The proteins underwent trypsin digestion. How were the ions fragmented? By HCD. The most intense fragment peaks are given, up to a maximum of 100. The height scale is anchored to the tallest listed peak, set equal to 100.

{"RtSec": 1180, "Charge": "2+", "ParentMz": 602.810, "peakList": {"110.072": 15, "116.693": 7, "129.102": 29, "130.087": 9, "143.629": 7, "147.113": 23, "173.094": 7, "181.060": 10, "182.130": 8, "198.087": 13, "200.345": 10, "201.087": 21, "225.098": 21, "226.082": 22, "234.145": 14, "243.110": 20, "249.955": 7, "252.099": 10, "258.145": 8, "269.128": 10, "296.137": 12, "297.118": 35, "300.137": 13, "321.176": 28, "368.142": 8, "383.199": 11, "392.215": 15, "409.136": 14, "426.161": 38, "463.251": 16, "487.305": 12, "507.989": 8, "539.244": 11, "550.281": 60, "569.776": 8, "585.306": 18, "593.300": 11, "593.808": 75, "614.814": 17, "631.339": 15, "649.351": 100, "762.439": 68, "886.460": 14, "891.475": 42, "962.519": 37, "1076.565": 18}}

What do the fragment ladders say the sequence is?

A neutral mass of 1203.605 Da follows from the precursor at m/z 602.810 with charge 2+.

For the y series, read from the C-terminus and start from water plus a proton (19.018):
y1 147.113: +128.095 = K
y2 234.145: +87.032 = S
y3 321.176: +87.031 = S
y4 392.215: +71.039 = A
y5 463.251: +71.036 = A
y6 550.281: +87.030 = S
y7 649.351: +99.070 = V
y8 762.439: +113.088 = L/I
y9 891.475: +129.036 = E
y10 962.519: +71.044 = A
y11 1076.565: +114.046 = N
From the final y ion to the whole peptide (MH+): 128.05 = Q

Matched to QNAEIVSAASSK, 1203.610 Da calc. These steps cannot tell L from I.

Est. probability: 0.99
Peaks accounted for: 129.102 = y1-H2O, 130.087 = y1-NH3, 147.113 = y1, 173.094 = AE-CO internal, 201.087 = AE internal, 225.098 = b2-H2O, 226.082 = b2-NH3, 234.145 = y2, 243.110 = b2, 258.145 = VSA internal, 296.137 = b3-H2O, 297.118 = b3-NH3, 321.176 = y3, 392.215 = y4, 426.161 = b4-NH3, 463.251 = y5, 539.244 = b5-NH3, 550.281 = y6, 593.808 = p-H2O²⁺, 631.339 = y7-H2O, 649.351 = y7, 762.439 = y8, 891.475 = y9, 962.519 = y10, 1076.565 = y11